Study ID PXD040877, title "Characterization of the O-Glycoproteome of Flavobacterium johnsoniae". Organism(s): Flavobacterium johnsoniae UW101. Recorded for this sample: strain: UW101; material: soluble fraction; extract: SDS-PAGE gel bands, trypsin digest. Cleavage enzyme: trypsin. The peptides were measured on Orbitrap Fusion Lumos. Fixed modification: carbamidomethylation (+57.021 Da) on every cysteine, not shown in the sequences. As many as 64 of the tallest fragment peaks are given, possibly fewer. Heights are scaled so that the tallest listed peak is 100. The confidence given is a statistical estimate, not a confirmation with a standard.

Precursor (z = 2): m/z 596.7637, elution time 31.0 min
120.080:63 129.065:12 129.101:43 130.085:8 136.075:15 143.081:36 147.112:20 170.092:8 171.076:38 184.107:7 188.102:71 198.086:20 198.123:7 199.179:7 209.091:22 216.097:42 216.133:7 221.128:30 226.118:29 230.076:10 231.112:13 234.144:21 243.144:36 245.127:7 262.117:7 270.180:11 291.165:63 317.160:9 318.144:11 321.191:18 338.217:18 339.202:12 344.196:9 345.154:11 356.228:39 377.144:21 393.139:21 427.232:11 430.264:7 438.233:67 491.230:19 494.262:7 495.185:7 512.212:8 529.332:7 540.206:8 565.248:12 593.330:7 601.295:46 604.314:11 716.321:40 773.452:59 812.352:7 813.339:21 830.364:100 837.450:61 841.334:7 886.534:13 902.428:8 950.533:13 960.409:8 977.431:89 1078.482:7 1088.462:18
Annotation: 147.112 [y1 +K], 234.144 [y2 +S], 291.165 [y3 +G], 438.233 [y4 +F], 601.295 [y5 +Y], 716.321 [y6 +D], 830.364 [y7 +N], 977.431 [y8 +F], 1078.482 [y9 +T], 216.097 [b2 +NT], 129.101 [y1-H2O], 130.085 [y1-NH3], 216.133 [y2-H2O], 812.352 [y7-H2O], 813.339 [y7-NH3], 960.409 [y8-NH3], 198.086 [b2-H2O], 345.154 [b3-H2O], 188.102 [a2], 230.076 [int(ND)], 262.117 [int(FN)], 377.144 [int(FND)], 393.139 [int(NDY)], 540.206 [int(FNDY)], 120.080 [immonium F], 136.075 [immonium Y]
Possible identities:
* NTFNDYFGSK (99%)
Modified residues: none | Calculated monoisotopic mass: 1191.5197 Da | Intensity explained: 56% | Organism: Flavobacterium johnsoniae | Observed mass: 1191.513 Da | Residues whose order the peaks leave open: none